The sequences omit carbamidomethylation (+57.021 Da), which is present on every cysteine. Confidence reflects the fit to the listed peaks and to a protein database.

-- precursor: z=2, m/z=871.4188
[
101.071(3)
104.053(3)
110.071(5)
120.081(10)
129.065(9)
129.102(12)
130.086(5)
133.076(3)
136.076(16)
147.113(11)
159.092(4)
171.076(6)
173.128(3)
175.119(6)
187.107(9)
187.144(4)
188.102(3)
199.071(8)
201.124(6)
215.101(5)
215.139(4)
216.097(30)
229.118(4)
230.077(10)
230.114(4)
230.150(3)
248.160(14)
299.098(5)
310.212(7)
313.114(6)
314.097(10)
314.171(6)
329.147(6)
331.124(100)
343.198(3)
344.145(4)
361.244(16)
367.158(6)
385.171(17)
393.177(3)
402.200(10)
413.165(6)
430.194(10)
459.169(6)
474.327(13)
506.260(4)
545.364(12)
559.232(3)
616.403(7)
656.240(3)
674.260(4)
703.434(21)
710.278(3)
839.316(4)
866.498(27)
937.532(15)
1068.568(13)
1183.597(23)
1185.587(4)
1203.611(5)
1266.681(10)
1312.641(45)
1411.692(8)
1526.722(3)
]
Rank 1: TNDVEDMAYSAALLTK 99%
Mods: none; Error: -0.6 ppm; Matched intensity: 80%; Bonds covered: 14 of 15; Protein match: Apolipoprotein Bb, tandem duplicate 1 isoform X1 (apobb.1, A0A8M2B7H0); Protein's organism: Danio rerio; Measured neutral mass: 1740.823 Da; Residues the ladder does not order: T1-N2
Ions assigned: 104.053 is immonium M, 129.102 is y1-H2O, 130.086 is y1-NH3, 136.076 is immonium Y, 147.113 is y1, 187.107 is int. DV-CO, 187.144 is int. LT-CO, 188.102 is a2, 199.071 is b2-NH3, 201.124 is int. VE-CO, 215.101 is int. DV, 215.139 is int. LT, 216.097 is b2, 229.118 is int. VE, 230.077 is int. ND, 230.114 is int. SAA, 230.150 is y2-H2O, 248.160 is y2, 313.114 is b3-H2O, 314.097 is b3-NH3, 329.147 is int. NDV, 331.124 is b3, 343.198 is int. SAAL, 344.145 is int. DVE, 361.244 is y3, 393.177 is int. AYSA, 402.200 is a4, 413.165 is b4-NH3, 430.194 is b4, 459.169 is int. DVED, 474.327 is y4, 545.364 is y5, 559.232 is b5, 616.403 is y6, 674.260 is b6, 703.434 is y7, 866.498 is y8, 937.532 is y9, 1068.568 is y10, 1183.597 is y11, 1312.641 is y12, 1526.722 is y14

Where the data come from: Origin (species): Danio rerio. Sample conditions: material: larval heads. Protease for the digest: trypsin. Analysis was carried out on Q Exactive. Fragment m/z values are singly charged equivalents where a charge could be assigned, and as recorded otherwise.